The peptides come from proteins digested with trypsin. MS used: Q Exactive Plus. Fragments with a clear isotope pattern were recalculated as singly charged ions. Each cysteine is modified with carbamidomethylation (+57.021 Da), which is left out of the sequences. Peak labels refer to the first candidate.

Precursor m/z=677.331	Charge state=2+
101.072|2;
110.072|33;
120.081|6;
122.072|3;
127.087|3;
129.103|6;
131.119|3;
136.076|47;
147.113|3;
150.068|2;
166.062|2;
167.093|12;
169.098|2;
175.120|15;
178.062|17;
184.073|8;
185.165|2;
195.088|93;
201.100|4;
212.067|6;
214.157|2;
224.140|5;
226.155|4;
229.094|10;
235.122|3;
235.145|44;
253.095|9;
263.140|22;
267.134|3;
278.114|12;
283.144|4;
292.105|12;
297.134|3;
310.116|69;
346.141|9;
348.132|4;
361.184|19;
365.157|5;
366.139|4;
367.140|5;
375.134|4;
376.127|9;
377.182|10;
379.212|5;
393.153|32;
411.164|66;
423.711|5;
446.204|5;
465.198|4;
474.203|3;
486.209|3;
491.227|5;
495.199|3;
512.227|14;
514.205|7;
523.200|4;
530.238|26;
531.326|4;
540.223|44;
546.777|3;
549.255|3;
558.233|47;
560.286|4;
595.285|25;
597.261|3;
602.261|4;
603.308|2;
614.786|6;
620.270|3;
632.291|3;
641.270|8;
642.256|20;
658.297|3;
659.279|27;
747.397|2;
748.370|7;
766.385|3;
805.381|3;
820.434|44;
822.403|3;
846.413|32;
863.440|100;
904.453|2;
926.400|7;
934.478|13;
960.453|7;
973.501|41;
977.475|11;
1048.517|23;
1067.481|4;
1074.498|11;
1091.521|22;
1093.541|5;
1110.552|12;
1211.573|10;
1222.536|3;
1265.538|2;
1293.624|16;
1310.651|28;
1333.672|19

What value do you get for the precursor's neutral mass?
In daltons, 1352.647, from (m/z − 1.00728) × 2.

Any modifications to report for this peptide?
Yes, the peptide has carbamylation on K6.

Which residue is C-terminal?
Arginine, written R.

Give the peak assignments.
y1 +R = 175.120, y3 +GE = 361.184, y5 +YA = 595.285, y6 +K(carb) = 766.385, y7 +P = 863.440, y8 +N = 977.475, y9 +N = 1091.521, b2 +VY = 263.140, b3 +N = 377.182, b4 +N = 491.227, y6-H2O = 748.370, y7-NH3 = 846.413, y7-NH3++ = 423.711, y8-NH3 = 960.453, y9-NH3 = 1074.498, b4-NH3 = 474.203, a2 = 235.145, internal PK(carb)YAG = 560.286, imm Y = 136.076

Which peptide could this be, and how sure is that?
#1 VYNNPK(carb)YAGER (0.90)

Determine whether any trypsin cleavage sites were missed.
None present.